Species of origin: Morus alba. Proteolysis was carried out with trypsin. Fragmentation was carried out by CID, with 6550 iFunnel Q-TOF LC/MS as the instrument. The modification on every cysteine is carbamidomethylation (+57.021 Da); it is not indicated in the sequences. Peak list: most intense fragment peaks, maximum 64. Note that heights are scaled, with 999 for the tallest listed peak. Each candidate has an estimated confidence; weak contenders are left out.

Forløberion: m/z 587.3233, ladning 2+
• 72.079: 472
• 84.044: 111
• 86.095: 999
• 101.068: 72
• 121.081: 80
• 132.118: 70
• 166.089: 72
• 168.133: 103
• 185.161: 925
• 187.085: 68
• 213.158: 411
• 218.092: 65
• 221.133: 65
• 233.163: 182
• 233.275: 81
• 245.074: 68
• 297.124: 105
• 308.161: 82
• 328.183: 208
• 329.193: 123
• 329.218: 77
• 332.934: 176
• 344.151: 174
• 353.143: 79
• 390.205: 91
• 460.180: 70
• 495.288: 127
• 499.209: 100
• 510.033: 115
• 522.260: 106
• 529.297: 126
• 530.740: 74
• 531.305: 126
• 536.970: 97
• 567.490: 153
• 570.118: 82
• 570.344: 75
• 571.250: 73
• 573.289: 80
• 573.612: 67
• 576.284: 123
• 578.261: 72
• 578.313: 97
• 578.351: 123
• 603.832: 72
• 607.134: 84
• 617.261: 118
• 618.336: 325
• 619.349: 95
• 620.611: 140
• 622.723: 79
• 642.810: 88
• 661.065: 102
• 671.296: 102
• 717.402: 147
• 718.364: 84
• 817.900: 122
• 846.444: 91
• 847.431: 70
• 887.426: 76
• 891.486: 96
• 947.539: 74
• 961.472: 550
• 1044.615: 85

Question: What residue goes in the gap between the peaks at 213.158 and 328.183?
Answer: The peaks are 115.025 apart, matching aspartate (D) with residue mass 115.027.

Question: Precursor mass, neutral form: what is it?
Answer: 1172.632 Da, the result of (m/z minus 1.00728) times 2.

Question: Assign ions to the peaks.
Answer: 72.079 (imm V), 84.044 (imm E-H2O), 86.095 (imm L/I), 213.158 (b2), 328.183 (b3), 522.260 (y9-NH3²⁺), 531.305 (y4), 578.313 (precursor-H2O²⁺), 618.336 (y5), 717.402 (y6), 846.444 (y7), 961.472 (y8)

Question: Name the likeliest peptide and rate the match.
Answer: LVDEVSGWLR
ID confidence: very likely
Runners-up: -